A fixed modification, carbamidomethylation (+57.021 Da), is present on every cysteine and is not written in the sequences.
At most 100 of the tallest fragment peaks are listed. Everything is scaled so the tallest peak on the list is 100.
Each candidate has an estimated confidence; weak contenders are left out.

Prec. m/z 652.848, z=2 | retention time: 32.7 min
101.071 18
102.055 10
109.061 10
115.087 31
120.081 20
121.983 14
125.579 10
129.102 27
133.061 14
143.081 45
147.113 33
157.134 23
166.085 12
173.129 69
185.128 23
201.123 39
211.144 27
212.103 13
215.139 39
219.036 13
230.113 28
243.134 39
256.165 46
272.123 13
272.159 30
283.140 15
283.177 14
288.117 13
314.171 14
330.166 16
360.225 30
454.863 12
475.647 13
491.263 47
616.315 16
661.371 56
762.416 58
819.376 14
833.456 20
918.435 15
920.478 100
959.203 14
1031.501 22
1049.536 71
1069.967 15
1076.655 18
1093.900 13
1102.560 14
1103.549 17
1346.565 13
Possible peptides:
- AAIESATGIMNVK, probability 0.99
PTMs: none
Intensity explained: 63%
Backbone bonds with an ion: 9 of 12
Observed mass: 1303.681 Da
Specificity: one end was not made by the enzyme
Order not shown by the fragments: G8-I9, N11-V12
Peak labels: y1 +K = 147.11, y3 +NV = 360.23, y4 +M = 491.26, y6 +GI = 661.37, y7 +T = 762.42, y8 +A = 833.46, y9 +S = 920.48, y10 +E = 1049.54, b2 +AA = 143.08, b3 +I = 256.17, y1-H2O = 129.10, a2 = 115.09, int. AI-CO = 157.13, int. AI = 185.13, int. ATG-H2O = 212.10, int. IE-CO = 215.14, int. ATG = 230.11, int. IE = 243.13, int. TGI = 272.16, int. ESA = 288.12, int. AIE = 314.17, int. IES = 330.17, immonium E = 102.06

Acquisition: Digestion enzyme: trypsin. Instrument = Q Exactive HF; fragmentation = HCD.